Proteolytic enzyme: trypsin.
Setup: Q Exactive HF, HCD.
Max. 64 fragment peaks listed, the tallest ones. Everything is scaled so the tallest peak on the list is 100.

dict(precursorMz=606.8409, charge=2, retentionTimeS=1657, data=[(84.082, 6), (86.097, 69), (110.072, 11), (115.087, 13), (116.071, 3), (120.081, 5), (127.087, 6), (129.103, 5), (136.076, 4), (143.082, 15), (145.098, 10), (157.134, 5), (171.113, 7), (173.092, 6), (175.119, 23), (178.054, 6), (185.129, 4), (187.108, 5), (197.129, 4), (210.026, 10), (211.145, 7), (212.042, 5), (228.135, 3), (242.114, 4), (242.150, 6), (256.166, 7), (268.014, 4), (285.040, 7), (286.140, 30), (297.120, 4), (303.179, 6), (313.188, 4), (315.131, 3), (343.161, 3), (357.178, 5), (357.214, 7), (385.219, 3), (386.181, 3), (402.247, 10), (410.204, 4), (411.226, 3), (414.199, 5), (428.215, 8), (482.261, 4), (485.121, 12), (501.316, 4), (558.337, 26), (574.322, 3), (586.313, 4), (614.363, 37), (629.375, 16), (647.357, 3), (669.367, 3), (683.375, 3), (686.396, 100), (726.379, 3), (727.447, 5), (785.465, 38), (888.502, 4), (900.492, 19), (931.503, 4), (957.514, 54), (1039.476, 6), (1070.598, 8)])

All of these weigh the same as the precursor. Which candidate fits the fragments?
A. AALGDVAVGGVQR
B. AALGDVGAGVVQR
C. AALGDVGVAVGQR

B, sequence AALGDVGAGVVQR.

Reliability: 0.99
Annotated peaks:
mz,ion
86.097,immonium L/I
115.087,a2
143.082,b2
157.134,internal-AL-CO
171.113,internal-LG
175.119,y1
185.129,internal-AL
228.135,internal-VQ
242.150,internal-ALG
256.166,b3
286.140,internal-LGD
303.179,y2
313.188,b4
343.161,internal-DVGA
357.178,internal-ALGD
385.219,y3-NH3
402.247,y3
410.204,b5-H2O
428.215,b5
501.316,y4
558.337,y5
629.375,y6
669.367,y7-NH3
686.396,y7
785.465,y8
900.492,y9
957.514,y10
1070.598,y11